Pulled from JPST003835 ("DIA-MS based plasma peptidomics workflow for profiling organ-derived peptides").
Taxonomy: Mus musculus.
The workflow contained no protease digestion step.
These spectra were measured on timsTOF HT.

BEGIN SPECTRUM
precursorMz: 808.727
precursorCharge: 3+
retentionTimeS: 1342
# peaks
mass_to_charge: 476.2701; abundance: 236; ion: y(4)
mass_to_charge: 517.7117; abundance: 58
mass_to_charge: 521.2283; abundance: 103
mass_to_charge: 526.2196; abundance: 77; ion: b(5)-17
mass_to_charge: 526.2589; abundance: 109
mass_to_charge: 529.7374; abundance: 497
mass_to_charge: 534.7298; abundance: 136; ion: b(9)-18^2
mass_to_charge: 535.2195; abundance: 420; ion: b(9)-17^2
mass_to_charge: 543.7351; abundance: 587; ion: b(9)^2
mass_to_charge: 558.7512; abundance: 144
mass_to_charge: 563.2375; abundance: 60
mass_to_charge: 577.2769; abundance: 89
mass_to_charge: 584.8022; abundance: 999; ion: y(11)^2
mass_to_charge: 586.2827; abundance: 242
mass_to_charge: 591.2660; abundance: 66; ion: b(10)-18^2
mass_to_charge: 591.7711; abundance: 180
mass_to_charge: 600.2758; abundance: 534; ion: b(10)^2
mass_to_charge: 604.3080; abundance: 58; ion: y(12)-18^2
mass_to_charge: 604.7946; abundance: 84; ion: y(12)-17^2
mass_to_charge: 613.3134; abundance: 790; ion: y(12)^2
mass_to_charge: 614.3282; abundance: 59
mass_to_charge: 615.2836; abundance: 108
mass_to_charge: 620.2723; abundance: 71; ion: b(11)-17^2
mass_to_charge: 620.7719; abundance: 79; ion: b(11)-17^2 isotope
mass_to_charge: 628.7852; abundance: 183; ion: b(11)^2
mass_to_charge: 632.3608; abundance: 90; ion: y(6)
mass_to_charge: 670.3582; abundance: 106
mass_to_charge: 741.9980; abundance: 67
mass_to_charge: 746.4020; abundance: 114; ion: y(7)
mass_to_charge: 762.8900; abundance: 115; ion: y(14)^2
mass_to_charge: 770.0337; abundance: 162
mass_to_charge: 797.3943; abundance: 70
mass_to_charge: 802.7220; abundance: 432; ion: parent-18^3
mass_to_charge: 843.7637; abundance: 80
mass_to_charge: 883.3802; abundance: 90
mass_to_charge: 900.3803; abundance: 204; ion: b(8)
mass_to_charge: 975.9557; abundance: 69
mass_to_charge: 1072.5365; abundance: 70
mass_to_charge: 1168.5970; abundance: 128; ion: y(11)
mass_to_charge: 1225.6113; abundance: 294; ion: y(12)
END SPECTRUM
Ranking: {"QNGKDQNDWIGPPNNNGVTKEV": "90%"}
Calculated monoisotopic mass: 2423.1466 Da | Intensity explained: 71% | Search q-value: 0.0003 | Order not fixed by the main ion series: Q1-D8, P12-N15, G17-V18, T19-V22